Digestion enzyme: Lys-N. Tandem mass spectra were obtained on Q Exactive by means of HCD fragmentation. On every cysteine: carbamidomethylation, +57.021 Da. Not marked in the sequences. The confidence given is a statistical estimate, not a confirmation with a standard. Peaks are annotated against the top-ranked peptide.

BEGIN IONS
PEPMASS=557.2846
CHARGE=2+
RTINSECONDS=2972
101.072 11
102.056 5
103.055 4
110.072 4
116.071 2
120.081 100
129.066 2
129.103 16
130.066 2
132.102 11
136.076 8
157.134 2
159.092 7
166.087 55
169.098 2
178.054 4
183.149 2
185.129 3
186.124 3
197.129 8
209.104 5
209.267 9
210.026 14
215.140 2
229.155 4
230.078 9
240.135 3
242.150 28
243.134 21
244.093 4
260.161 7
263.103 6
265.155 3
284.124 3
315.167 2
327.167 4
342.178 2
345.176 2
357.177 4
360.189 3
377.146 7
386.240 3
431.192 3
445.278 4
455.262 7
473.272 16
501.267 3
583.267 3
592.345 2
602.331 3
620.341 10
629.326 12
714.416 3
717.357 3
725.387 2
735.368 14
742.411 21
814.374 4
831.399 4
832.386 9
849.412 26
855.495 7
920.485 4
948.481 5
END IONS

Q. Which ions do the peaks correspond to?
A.
120.08 immonium F
166.09 y_1
230.08 int(DN)
263.10 int(FD)
265.16 y_2
342.18 b_4-18
345.18 int(SGSI)
360.19 b_4
377.15 int(FDN)
445.28 a_5
455.26 b_5-18
473.27 b_5
592.35 a_6
602.33 b_6-18
620.34 b_6
717.36 b_7-18
735.37 b_7
831.40 b_8-18
832.39 b_8-17
849.41 b_8
920.49 a_9
948.48 b_9

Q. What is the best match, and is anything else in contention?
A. KSGSIFDNVF
Confidence in the match: 0.99

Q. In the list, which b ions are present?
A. b4, b5, b6, b7, b8 and b9.

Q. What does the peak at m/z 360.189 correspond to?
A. At m/z 360.189 the ion is b_4, which denotes the first 4 residues (KSGS), charge 1+.

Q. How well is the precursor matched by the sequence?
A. The error is +4.0 ppm, given a calculated m/z of 557.2824.